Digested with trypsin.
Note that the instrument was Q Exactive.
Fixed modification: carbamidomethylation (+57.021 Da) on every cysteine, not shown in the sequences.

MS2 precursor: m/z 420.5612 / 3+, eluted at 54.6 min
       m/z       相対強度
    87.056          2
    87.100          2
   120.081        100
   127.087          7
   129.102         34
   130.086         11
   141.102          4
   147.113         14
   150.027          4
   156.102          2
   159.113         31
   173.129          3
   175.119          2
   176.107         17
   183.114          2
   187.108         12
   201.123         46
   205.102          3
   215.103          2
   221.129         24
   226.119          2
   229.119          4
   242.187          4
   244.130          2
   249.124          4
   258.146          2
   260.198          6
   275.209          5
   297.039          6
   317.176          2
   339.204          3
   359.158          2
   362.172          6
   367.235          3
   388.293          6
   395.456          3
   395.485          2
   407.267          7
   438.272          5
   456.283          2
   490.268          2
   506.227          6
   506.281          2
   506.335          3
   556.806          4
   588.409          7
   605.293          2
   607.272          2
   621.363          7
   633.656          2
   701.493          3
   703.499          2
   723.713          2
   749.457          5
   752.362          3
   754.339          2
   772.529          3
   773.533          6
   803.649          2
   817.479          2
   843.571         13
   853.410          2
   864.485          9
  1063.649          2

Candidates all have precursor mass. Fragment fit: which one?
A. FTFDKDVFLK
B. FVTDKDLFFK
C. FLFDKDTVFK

(A)
A count of matched b and y ions gives 12 for A, 3 for B and 2 for C.

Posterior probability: 99%
Peak annotations:
- imm. F, 120.08
- y1-H2O, 129.10
- y1-NH3, 130.09
- y1, 147.11
- int DV-CO, 187.11
- int DV, 215.10
- a2, 221.13
- y2-H2O, 242.19
- int DK, 244.13
- b2, 249.12
- y2, 260.20
- int DKD, 359.16
- int DVF, 362.17
- y3, 407.27
- int KDVF, 490.27
- int FDKD, 506.23
- y8 2+, 506.28
- y4, 506.34
- y9 2+, 556.81
- y5, 621.36
- y6, 749.46
- b6, 754.34
- b7, 853.41
- y7, 864.49
Likely co-fragmented peptide: DISVAALTVLKK (3+), giving b2 229.12, y2 275.21, y3 388.29, y5 588.41, y6 701.49, y7 772.53, y8 843.57